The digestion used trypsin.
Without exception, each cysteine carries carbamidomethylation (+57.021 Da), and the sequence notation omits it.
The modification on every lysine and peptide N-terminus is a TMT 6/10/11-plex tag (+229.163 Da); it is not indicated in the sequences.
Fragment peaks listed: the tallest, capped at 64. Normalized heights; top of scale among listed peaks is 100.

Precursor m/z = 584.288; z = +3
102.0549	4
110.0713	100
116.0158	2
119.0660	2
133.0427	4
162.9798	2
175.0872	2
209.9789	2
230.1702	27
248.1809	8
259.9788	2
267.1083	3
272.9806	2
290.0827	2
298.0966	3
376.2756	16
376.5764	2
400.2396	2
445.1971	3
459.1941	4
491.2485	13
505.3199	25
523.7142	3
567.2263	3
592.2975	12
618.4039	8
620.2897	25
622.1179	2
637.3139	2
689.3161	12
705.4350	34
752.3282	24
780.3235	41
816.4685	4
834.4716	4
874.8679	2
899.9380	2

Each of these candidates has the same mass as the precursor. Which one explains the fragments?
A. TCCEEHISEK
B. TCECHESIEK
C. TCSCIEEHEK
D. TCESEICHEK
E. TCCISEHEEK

Candidate B: TCECHESIEK.

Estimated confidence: almost certain, 99%
Peak assignments: {"376.2756": "y(1)", "505.3199": "y(2)", "618.4039": "y(3)", "705.4350": "y(4)", "834.4716": "y(5)", "491.2485": "b(2)", "620.2897": "b(3)", "780.3235": "b(4)", "459.1941": "b(5)^2", "523.7142": "b(6)^2", "567.2263": "b(7)^2", "816.4685": "y(5)-H2O", "592.2975": "a(3)", "752.3282": "a(4)", "267.1083": "internal-HE", "290.0827": "internal-CE", "298.0966": "internal-CH", "102.0549": "imm. E", "110.0713": "imm. H", "133.0427": "imm. C(cam)", "230.1702": "tag ion"}